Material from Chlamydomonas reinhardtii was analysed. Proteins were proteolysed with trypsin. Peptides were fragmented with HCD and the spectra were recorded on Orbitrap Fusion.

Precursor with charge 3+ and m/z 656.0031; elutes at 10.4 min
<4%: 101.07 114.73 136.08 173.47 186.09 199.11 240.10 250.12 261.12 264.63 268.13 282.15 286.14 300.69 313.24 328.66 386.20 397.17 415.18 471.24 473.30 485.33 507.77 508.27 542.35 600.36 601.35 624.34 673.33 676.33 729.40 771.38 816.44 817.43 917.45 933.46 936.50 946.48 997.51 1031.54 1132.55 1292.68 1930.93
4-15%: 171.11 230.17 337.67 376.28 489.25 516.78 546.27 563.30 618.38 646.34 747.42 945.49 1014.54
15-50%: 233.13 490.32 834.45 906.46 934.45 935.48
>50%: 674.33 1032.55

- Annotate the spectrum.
  b(5) = 674.33 | y(7) = 1032.55 | b(7) = 934.45 | internal PY-CO = 233.13 | y(5) = 834.45 | y(2) = 490.32 | a(7) = 906.46 | a(5) = 646.34 | y(3) = 618.38 | y(7)²⁺ = 516.78 | b(4) = 546.27 | y(1) = 376.28 | y(4) = 747.42 | intact tag = 230.17 | y(7)-H2O = 1014.54 | b(3) = 489.25 | internal PT-CO = 171.11 | y(3)-NH3 = 601.35 | b(6) = 771.38 | internal PTS-H2O = 268.13 | internal PT = 199.11 | y(5)-NH3 = 817.43 | internal PY = 261.12 | internal PTSE = 415.18 | internal GQ = 186.09 | y(7)-NH3²⁺ = 508.27 | y(5)-H2O = 816.44 | internal PTS = 286.14 | imm(Q) = 101.07 | b(3)-H2O = 471.24 | y(9) = 1292.68 | b(9) = 1132.55 | y(4)-H2O = 729.40 | imm(Y) = 136.08

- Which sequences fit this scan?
  [TMT6plex]-DGSGQPYPTSEQNK[TMT6plex] - 0.99

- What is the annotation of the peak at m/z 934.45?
  m/z 934.45 is assigned as b(7), that is, the first 7 residues (DGSGQPY), charge 1+.

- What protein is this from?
  Pherophorin domain-containing protein (CHLRE_06g258800v5, A0A2K3DMI5), residues 452 to 465 (shared; other genes: 1).

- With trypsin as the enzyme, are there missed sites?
  Zero missed sites.